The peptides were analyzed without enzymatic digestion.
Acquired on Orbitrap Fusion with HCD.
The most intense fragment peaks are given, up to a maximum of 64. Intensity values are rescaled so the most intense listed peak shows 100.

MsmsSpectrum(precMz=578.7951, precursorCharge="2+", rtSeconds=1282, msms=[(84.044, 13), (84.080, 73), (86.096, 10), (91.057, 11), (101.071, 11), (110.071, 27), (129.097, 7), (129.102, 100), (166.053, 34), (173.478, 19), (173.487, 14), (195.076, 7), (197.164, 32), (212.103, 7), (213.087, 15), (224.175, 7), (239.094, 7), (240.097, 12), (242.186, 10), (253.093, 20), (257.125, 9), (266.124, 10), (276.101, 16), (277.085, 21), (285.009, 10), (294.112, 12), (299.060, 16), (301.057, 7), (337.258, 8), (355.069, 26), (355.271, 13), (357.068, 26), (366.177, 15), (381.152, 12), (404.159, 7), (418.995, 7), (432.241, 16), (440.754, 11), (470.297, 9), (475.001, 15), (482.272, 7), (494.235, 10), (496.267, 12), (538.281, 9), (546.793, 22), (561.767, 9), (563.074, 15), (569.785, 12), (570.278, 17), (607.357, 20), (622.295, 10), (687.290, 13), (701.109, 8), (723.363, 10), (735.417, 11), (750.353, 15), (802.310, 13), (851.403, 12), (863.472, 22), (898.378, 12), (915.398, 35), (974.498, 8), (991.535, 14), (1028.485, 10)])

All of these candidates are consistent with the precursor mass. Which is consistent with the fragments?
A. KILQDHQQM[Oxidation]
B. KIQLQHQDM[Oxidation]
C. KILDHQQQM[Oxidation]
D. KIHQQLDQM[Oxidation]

C. b and y ion matches: 12 for A, 6 for B, 15 for C and 9 for D.

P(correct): 0.99
Peak annotations: 166.053 y(1) | 294.112 y(2) | 687.290 y(5) | 802.310 y(6) | 915.398 y(7) | 1028.485 y(8) | 242.186 b(2) | 355.271 b(3) | 470.297 b(4) | 607.357 b(5) | 735.417 b(6) | 863.472 b(7) | 432.241 b(7)(2+) | 991.535 b(8) | 496.267 b(8)(2+) | 276.101 y(2)-H2O | 277.085 y(2)-NH3 | 404.159 y(3)-H2O | 851.403 y(7)-CH4SO | 898.378 y(7)-NH3 | 224.175 b(2)-H2O | 337.258 b(3)-H2O | 974.498 b(8)-NH3 | 546.793 parent-CH4SO(2+) | 569.785 parent-H2O(2+) | 570.278 parent-NH3(2+) | 366.177 LDH internal | 381.152 DHQ internal | 494.235 LDHQ internal | 84.044 Imm-Q-NH3 | 84.080 Imm-K-NH3 | 86.096 Imm-L/I | 101.071 Imm-Q | 110.071 Imm-H